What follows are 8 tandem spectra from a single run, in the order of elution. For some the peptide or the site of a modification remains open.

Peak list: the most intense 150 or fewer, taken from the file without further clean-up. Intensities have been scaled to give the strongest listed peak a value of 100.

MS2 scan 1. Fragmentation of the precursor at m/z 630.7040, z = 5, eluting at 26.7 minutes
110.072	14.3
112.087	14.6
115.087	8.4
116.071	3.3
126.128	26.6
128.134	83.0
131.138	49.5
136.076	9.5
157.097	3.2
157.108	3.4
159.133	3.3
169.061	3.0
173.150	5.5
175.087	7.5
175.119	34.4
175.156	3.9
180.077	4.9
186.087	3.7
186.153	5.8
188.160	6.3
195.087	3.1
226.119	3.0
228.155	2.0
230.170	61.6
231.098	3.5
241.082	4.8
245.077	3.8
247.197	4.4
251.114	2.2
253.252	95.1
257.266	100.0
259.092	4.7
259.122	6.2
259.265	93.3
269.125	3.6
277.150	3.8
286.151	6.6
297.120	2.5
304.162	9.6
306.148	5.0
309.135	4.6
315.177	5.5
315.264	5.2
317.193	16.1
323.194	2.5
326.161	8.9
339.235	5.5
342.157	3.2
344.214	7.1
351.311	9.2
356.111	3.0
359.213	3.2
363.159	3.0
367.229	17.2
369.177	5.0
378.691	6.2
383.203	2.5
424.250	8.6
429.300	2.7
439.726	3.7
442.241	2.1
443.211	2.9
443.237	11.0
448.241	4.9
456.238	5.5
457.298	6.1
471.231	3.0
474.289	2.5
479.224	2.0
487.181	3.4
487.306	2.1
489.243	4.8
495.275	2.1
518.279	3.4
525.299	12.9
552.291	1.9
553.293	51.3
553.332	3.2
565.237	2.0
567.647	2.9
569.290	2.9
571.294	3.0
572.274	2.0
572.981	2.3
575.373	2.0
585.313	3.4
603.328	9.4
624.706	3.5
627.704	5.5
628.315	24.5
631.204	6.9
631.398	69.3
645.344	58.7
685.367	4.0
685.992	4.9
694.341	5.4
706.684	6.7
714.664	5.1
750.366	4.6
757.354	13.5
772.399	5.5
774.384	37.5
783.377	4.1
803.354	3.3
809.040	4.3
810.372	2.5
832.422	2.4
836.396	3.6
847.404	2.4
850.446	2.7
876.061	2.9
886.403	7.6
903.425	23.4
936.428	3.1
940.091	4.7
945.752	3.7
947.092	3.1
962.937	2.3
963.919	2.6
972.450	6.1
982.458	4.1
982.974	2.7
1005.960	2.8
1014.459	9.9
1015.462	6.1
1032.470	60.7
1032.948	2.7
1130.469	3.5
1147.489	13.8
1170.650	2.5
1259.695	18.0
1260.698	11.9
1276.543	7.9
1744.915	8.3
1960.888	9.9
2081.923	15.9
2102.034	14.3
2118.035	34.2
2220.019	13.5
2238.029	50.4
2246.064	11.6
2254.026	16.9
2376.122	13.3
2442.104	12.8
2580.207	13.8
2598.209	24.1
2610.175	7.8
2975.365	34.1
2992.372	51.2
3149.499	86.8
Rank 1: (tmt)-HGEW(ox)RPSYEK(tmt)EEDEEEGQRER, probability 0.45 or (tmt)-HGEWRP(ox)SYEK(tmt)EEDEEEGQRER, probability 0.25
Fragment ions, assuming the first: 175.119: y1, 304.162: y2, 645.344: y5, 774.384: y6, 903.425: y7, 1032.470: y8, 1147.489: y9, 1276.543: y10, 714.664: y15^3, 367.229: b1, 424.250: b2, 553.293: b3, 277.150: b3^2, 456.238: b5^2, 1744.915: b10, 2118.035: b13, 706.684: b13^3, 2376.122: b15, 2975.365: b20, 157.108: y1-H2O, 286.151: y2-H2O, 443.237: y3-NH3, 571.294: y4-NH3, 628.315: y5-NH3, 757.354: y6-NH3, 378.691: y6-H2O^2, 886.403: y7-NH3, 443.211: y7-H2O^2, 1014.459: y8-H2O, 1130.469: y9-NH3, 339.235: a1, 525.299: a3, 3149.499: p, 471.231: internal EGQR, 110.072: H immonium, 112.087: R-NH3 immonium, 136.076: Y immonium, 230.170: whole tag, 126.128: tag reporter, 128.134: tag reporter, 131.138: tag reporter, 1015.462: y8-H2O 13C

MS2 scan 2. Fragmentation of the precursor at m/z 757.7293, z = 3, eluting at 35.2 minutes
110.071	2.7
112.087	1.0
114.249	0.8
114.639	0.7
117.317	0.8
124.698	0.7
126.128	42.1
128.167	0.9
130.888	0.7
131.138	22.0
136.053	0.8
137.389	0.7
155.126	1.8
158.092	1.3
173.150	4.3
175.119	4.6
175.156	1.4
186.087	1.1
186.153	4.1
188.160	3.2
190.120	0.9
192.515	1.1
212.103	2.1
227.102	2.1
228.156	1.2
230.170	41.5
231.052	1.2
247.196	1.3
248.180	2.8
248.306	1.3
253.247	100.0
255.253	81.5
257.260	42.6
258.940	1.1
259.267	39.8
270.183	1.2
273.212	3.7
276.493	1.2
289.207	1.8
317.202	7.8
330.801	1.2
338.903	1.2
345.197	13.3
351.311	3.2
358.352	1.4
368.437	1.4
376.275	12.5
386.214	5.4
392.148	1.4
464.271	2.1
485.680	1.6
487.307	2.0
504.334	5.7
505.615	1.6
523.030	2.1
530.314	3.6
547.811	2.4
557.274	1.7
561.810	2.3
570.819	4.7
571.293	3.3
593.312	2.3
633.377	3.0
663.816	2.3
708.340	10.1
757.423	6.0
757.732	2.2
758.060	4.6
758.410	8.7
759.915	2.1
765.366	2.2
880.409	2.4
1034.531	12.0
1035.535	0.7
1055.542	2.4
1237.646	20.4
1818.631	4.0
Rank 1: (tmt)-SFEDGK(tmt)N(deam)GNTEEQK(tmt), probability 0.90
Fragment ions: 376.275: y1, 504.334: y2, 633.377: y3, 1034.531: y7, 317.202: b1, 464.271: b2, 593.312: b3, 708.340: b4, 765.366: b5, 561.810: b6^2, 1237.646: b7, 487.307: y2-NH3, 289.207: a1, 757.732: p^3, 230.170: whole tag, 126.128: tag reporter, 131.138: tag reporter, 758.060: p^3 13C, 1035.535: y7 13C

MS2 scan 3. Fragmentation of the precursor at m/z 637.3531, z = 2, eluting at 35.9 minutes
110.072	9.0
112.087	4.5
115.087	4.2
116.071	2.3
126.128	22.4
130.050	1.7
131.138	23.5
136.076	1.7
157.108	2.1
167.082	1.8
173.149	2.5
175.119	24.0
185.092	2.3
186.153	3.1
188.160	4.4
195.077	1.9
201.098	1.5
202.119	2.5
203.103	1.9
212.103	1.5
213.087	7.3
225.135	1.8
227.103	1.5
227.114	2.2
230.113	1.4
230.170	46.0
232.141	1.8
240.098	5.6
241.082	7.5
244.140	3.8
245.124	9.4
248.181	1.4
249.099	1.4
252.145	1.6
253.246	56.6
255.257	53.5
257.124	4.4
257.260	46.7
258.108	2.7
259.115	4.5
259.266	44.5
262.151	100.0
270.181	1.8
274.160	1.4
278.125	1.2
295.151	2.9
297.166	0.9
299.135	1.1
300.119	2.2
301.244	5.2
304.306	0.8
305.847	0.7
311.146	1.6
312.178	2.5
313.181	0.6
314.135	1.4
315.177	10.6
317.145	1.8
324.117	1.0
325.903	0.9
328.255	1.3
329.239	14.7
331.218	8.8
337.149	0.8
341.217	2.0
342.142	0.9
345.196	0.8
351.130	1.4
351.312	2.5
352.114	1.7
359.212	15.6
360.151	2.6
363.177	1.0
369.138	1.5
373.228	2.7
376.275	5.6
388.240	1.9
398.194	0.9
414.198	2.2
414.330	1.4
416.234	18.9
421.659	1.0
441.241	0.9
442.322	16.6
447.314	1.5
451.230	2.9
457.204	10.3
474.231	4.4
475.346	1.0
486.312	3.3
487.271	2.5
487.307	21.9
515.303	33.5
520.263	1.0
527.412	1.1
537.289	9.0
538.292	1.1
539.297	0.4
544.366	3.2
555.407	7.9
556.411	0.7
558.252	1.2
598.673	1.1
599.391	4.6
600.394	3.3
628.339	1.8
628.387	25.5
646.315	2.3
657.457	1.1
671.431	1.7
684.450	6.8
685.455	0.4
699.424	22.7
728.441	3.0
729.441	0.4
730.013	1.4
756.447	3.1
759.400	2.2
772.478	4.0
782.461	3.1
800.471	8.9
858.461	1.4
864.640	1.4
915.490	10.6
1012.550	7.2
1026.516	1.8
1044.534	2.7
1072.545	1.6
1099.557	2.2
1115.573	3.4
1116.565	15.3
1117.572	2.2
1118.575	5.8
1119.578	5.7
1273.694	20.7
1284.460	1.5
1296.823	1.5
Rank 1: (tmt)-EGVLATPDSR, probability 0.99
Fragment ions: 175.119: y1, 262.151: y2, 474.231: y4, 646.315: y6, 759.400: y7, 858.461: y8, 915.490: y9, 359.212: b1, 416.234: b2, 515.303: b3, 628.387: b4, 699.424: b5, 800.471: b6, 1012.550: b8, 157.108: y1-H2O, 244.140: y2-H2O, 245.124: y2-NH3, 360.151: y3-NH3, 457.204: y4-NH3, 558.252: y5-NH3, 782.461: b6-H2O, 331.218: a1, 388.240: a2, 487.307: a3, 600.394: a4, 671.431: a5, 772.478: a6, 628.339: p-H2O^2, 1273.694: p, 270.181: internal GVL, 300.119: internal PDS, 314.135: internal TPD, 341.217: internal GVLA, 112.087: R-NH3 immonium, 230.170: whole tag, 126.128: tag reporter, 131.138: tag reporter

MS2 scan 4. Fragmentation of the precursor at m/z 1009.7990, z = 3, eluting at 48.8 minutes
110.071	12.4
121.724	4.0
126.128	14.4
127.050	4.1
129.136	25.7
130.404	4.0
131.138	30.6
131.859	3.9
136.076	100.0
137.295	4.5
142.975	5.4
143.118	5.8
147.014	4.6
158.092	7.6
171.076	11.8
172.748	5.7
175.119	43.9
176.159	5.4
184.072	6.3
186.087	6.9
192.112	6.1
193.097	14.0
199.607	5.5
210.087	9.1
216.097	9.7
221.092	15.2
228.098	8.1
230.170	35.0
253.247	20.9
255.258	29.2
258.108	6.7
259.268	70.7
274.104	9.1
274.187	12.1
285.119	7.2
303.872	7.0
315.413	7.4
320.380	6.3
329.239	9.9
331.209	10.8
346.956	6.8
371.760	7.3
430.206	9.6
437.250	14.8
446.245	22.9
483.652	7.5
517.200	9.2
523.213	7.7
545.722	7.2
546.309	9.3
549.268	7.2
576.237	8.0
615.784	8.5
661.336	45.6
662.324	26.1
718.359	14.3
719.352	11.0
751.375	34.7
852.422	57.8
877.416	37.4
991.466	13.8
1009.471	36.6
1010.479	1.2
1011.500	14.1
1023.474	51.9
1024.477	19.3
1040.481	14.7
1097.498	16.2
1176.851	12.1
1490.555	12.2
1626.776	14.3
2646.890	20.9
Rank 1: (tmt)-TN(deam)TDGTGYGSTGYGASGGGIGNTGQEYVR, probability 0.55
Fragment ions: 175.119: y1, 274.187: y2, 437.250: y3, 751.375: y6, 852.422: y7, 1023.474: y9, 446.245: b2, 662.324: b4, 719.352: b5, 877.416: b7, 1040.481: b8, 1097.498: b9, 158.092: y1-NH3, 549.268: y4-NH3, 186.087: internal GQ, 193.097: internal GY-CO, 216.097: internal NT, 221.092: internal GY, 258.108: internal QE, 274.104: internal TDG, 136.076: Y immonium, 230.170: whole tag, 126.128: tag reporter, 129.136: tag reporter, 131.138: tag reporter, 1024.477: y9 13C

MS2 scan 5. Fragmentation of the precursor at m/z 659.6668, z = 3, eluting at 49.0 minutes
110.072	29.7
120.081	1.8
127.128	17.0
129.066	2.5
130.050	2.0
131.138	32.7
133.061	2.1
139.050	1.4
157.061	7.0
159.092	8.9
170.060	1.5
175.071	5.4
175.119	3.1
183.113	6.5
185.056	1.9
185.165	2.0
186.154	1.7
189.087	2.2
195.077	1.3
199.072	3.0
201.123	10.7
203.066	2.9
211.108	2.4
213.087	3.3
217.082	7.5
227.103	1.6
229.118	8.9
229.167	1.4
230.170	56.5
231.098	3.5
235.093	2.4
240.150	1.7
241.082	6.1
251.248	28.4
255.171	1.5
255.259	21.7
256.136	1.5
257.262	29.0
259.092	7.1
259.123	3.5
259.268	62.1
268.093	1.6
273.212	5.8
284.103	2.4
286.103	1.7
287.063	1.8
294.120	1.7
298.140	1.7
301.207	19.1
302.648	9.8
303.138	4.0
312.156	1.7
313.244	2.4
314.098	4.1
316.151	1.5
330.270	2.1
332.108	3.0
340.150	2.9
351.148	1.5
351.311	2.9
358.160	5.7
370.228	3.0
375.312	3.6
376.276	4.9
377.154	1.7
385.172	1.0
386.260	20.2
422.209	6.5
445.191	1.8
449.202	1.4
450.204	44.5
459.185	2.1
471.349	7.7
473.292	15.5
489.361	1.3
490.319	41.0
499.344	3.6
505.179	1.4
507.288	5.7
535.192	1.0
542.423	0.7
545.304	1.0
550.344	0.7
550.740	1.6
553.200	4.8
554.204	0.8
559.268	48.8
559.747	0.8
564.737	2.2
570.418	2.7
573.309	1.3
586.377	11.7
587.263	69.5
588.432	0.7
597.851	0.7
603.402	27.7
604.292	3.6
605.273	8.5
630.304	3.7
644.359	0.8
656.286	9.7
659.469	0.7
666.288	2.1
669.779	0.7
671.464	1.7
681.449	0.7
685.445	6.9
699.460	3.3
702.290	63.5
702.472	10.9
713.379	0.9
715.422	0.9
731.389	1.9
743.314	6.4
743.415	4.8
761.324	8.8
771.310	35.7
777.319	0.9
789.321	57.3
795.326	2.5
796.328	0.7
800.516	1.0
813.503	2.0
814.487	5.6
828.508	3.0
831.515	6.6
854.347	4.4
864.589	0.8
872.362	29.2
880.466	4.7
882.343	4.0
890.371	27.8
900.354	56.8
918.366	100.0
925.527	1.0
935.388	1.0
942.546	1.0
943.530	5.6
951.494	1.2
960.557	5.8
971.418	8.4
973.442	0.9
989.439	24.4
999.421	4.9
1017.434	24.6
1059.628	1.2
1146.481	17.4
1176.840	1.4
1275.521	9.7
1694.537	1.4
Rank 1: [+229.1629]-AC[+45.9877]HN[+0.9840]SEVEEVIK[+229.1629]N, probability 0.90
Fragment ions: 133.061: y1, 490.319: y2, 603.402: y3, 702.472: y4, 831.515: y5, 960.557: y6, 1059.628: y7, 301.207: b1, 450.204: b2, 587.263: b3, 702.290: b4, 789.321: b5, 918.366: b6, 1017.434: b7, 1146.481: b8, 1275.521: b9, 473.292: y2-NH3, 586.377: y3-NH3, 685.445: y4-NH3, 813.503: y5-H2O, 814.487: y5-NH3, 942.546: y6-H2O, 943.530: y6-NH3, 771.310: b5-H2O, 900.354: b6-H2O, 999.421: b7-H2O, 564.737: b8-H2O^2, 273.212: a1, 422.209: a2, 559.268: a3, 761.324: a5, 890.371: a6, 989.439: a7, 175.071: internal N[+0.9840]S-CO, 185.056: internal N[+0.9840]S-H2O, 189.087: internal SE-CO, 199.072: internal SE-H2O, 201.123: internal EV-CO, 203.066: internal N[+0.9840]S, 211.108: internal EV-H2O, 217.082: internal SE, 229.118: internal EV, 231.098: internal EE-CO, 241.082: internal EE-H2O, 259.092: internal EE, 287.063: internal C[+45.9877]H, 298.140: internal SEV-H2O, 314.098: internal N[+0.9840]SE-H2O, 316.151: internal SEV, 332.108: internal N[+0.9840]SE, 340.150: internal EVE-H2O, 358.160: internal EVE, 445.191: internal SEVE, 471.349: internal IK[+229.1629], 570.418: internal VIK[+229.1629], 699.460: internal EVIK[+229.1629], 110.072: H immonium, 230.170: whole tag, 127.128: tag reporter, 131.138: tag reporter

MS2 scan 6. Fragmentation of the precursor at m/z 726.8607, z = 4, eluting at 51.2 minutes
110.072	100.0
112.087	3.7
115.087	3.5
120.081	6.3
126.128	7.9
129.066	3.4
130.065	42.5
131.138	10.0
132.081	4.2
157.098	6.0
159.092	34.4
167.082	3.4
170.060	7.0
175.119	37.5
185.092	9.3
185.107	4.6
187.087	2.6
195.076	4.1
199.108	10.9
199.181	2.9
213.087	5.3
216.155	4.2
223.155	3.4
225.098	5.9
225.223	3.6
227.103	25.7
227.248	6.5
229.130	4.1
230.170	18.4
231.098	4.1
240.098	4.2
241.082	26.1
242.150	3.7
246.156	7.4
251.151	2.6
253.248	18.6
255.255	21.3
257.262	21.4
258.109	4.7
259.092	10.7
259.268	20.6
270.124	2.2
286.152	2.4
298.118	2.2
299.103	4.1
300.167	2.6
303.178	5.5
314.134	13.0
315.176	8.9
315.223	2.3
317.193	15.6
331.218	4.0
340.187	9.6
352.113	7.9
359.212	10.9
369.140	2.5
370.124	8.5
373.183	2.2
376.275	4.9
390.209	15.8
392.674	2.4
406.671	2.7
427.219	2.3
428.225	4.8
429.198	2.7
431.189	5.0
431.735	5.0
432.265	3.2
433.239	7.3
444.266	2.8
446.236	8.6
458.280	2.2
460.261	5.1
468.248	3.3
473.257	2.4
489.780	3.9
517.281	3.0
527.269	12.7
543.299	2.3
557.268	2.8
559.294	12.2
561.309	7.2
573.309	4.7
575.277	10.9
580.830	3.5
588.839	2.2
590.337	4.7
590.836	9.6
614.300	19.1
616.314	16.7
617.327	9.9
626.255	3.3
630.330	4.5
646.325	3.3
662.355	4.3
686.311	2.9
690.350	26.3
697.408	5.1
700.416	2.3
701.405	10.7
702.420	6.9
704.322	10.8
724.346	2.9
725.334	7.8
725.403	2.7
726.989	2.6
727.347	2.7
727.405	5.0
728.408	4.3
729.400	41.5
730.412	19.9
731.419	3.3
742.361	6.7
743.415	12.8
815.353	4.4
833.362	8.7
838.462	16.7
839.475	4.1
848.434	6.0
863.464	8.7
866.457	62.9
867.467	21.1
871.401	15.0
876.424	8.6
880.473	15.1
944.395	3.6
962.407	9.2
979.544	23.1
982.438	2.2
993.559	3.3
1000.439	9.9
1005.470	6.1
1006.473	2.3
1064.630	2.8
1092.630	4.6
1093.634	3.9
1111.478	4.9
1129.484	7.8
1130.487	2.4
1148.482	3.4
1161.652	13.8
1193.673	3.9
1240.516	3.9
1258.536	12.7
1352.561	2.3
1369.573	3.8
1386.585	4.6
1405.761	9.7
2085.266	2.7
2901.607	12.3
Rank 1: (tmt)-VEDGVHIISPELQEEEEQSHSQR, probability 0.75
Fragment ions: 175.119: y1, 303.178: y2, 390.209: y3, 527.269: y4, 614.300: y5, 742.361: y6, 871.401: y7, 1000.439: y8, 1129.484: y9, 1258.536: y10, 1386.585: y11, 458.280: b2, 573.309: b3, 630.330: b4, 729.400: b5, 866.457: b6, 979.544: b7, 1092.630: b8, 590.337: b9^2, 1405.761: b11, 286.152: y2-NH3, 373.183: y3-NH3, 724.346: y6-H2O, 982.438: y8-H2O, 1111.478: y9-H2O, 1240.516: y10-H2O, 1369.573: y11-NH3, 1161.652: b9-H2O, 701.405: a5, 838.462: a6, 1064.630: a8, 314.134: internal SPE, 340.187: internal PEL, 427.219: internal ISPE, 468.248: internal PELQ, 110.072: H immonium, 112.087: R-NH3 immonium, 230.170: whole tag, 126.128: tag reporter, 131.138: tag reporter, 867.467: b6 13C, 1093.634: b8 13C, 1130.487: y9 13C

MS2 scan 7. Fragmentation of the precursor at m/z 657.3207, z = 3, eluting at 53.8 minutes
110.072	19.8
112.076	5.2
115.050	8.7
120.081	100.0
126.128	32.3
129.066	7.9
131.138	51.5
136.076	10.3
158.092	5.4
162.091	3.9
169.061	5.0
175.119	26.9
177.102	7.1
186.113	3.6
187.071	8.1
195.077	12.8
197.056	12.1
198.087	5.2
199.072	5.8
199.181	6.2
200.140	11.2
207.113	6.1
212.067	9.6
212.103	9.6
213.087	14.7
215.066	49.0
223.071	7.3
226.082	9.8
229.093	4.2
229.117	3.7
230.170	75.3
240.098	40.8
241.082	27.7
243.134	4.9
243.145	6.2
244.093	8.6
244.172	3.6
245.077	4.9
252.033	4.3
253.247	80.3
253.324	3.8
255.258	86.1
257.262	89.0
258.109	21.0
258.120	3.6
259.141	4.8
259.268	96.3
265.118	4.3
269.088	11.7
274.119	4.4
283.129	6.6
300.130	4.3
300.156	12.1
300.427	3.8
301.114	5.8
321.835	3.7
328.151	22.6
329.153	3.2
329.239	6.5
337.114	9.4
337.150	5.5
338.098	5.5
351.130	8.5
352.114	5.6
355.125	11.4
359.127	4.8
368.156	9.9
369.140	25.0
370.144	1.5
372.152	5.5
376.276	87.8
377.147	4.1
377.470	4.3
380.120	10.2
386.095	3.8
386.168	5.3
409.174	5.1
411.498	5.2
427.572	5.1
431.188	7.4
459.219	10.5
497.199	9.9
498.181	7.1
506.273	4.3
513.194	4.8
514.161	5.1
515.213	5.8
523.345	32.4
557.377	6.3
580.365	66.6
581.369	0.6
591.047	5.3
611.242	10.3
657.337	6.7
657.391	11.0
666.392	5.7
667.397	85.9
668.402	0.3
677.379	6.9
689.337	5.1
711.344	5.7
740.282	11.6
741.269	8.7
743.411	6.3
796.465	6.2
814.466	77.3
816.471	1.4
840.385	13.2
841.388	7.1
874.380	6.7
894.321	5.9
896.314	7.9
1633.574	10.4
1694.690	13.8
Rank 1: QEQENEGNNIFSGFK(tmt), probability 0.99
Fragment ions: 376.276: y1, 523.345: y2, 580.365: y3, 667.397: y4, 814.466: y5, 258.109: b2, 386.168: b3, 515.213: b4, 240.098: b2-H2O, 241.082: b2-NH3, 368.156: b3-H2O, 369.140: b3-NH3, 497.199: b4-H2O, 498.181: b4-NH3, 611.242: b5-H2O, 740.282: b6-H2O, 741.269: b6-NH3, 301.114: internal NEG, 372.152: internal QEN, 120.081: F immonium, 230.170: whole tag, 126.128: tag reporter, 131.138: tag reporter, 370.144: b3-NH3 13C, 581.369: y3 13C, 668.402: y4 13C

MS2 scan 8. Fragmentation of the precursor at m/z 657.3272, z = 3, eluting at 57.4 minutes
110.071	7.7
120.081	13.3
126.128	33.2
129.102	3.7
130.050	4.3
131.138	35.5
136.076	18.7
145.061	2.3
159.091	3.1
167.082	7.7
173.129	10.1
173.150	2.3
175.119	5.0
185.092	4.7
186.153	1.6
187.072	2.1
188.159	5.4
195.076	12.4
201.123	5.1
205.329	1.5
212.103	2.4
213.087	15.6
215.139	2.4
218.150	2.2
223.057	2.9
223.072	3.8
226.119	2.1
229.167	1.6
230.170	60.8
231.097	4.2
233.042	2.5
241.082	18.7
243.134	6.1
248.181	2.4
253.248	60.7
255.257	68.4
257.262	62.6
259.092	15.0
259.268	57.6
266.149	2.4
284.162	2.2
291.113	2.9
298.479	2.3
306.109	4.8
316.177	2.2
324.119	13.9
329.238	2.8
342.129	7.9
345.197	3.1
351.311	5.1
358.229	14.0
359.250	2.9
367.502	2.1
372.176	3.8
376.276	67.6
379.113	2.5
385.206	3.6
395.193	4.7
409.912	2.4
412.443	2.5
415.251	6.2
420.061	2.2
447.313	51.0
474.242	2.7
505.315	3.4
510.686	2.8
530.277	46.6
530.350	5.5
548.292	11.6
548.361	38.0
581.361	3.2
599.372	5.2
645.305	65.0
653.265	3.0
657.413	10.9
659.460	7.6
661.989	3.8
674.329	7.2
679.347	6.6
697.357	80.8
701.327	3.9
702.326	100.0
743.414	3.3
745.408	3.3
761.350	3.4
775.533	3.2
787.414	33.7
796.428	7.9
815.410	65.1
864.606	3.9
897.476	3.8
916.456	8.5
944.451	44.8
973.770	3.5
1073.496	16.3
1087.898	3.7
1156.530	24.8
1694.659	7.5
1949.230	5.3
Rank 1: [+229.1629]-QGDN[+0.9840]GLEETVC[+45.9877]TAK[+229.1629], probability 0.90
Fragment ions: 376.276: y1, 447.313: y2, 548.361: y3, 697.357: y4, 796.428: y5, 897.476: y6, 358.229: b1, 415.251: b2, 530.277: b3, 645.305: b4, 702.326: b5, 815.410: b6, 944.451: b7, 1073.496: b8, 359.250: y1-NH3, 530.350: y3-H2O, 679.347: y4-H2O, 1156.530: b9-H2O, 674.329: a5, 787.414: a6, 916.456: a7, 173.129: internal TV-CO, 201.123: internal TV, 213.087: internal ET-H2O, 215.139: internal LE-CO, 231.097: internal ET, 241.082: internal EE-H2O, 243.134: internal LE, 259.092: internal EE, 372.176: internal LEE, 230.170: whole tag, 126.128: tag reporter, 131.138: tag reporter

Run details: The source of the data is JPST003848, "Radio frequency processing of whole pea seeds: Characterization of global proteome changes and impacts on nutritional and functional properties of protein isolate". The sample originates from Lathyrus oleraceus subsp. oleraceus. Conditions of this sample: material: seed protein isolate. Protein cleavage by trypsin. Acquisition was done on Q Exactive.